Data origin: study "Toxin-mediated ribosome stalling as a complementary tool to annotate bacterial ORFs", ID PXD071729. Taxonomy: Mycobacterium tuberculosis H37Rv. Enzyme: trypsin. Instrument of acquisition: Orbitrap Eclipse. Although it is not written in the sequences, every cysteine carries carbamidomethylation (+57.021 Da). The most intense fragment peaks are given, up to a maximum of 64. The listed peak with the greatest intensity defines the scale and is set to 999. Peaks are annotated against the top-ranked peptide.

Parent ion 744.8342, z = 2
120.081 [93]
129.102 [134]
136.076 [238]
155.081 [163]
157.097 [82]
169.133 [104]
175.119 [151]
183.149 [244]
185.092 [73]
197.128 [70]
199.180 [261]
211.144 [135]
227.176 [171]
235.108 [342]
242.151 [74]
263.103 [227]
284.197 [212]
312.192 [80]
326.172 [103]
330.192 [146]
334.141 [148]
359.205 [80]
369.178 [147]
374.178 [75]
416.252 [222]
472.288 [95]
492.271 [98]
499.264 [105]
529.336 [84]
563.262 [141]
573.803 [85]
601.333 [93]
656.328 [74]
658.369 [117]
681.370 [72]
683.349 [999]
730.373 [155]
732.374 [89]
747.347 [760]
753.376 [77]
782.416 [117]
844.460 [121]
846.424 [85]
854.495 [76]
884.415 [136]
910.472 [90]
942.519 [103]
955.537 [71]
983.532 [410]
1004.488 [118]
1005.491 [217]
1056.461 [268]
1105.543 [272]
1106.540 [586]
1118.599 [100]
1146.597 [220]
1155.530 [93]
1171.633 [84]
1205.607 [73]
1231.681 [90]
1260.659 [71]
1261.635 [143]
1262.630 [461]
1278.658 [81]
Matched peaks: y1 175.119, y6 753.376, y7 884.415, y9 1056.461, y10 1155.530, b2 263.103, b3 334.141, a2 235.108, F immonium 120.081
Peptide: DFAVGDMFATQMR (0.90)
PTMs: none; Elemental formula: C64H97N17O20S2; Monoisotopic mass: 1487.6537 Da; Mass error: +0.1 ppm; Share of listed intensity explained: 14%; Cleavages seen: 6 of 12; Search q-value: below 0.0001; Observed mass: 1487.654 Da
Likely interfering peptide: LLGVTCLEELSPR [z=2] - b2 227.176, b3 284.197, y3 359.205, y4 472.288, y5 601.333, y6 730.373